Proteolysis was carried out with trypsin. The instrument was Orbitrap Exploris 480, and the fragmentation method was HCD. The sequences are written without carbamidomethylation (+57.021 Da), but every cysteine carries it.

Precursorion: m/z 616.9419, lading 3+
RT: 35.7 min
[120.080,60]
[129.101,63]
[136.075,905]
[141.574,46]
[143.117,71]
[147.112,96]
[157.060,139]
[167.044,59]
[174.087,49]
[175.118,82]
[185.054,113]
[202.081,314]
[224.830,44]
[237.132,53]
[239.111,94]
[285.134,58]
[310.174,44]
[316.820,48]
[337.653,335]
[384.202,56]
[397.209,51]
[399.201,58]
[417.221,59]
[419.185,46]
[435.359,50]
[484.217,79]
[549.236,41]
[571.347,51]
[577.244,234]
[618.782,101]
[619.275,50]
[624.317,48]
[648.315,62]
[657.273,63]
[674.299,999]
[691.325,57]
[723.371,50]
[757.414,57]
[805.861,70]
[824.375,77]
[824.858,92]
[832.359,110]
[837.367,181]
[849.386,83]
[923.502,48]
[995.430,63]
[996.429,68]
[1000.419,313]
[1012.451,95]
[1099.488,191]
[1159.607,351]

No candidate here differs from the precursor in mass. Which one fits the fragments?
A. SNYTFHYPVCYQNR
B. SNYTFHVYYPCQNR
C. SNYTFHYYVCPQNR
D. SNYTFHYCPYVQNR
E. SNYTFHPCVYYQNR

B

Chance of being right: 99%
Matched peaks:
* 175.118 = y1 +R
* 417.221 = y3 +QN
* 577.244 = y4 +C
* 674.299 = y5 +P
* 337.653 = y5²⁺
* 837.367 = y6 +Y
* 419.185 = y6²⁺
* 1000.419 = y7 +Y
* 1099.488 = y8 +V
* 618.782 = y9²⁺ +H
* 824.375 = y12²⁺ +YTF
* 202.081 = b2 +SN
* 849.386 = b7
* 1012.451 = b8 +Y
* 657.273 = y5-NH3
* 185.054 = b2-NH3
* 832.359 = b7-NH3
* 995.430 = b8-NH3
* 174.087 = a2
* 237.132 = HV internal
* 285.134 = FH internal
* 384.202 = FHV internal
* 120.080 = imm F
* 136.075 = imm Y
* 996.429 = b8-NH3 13C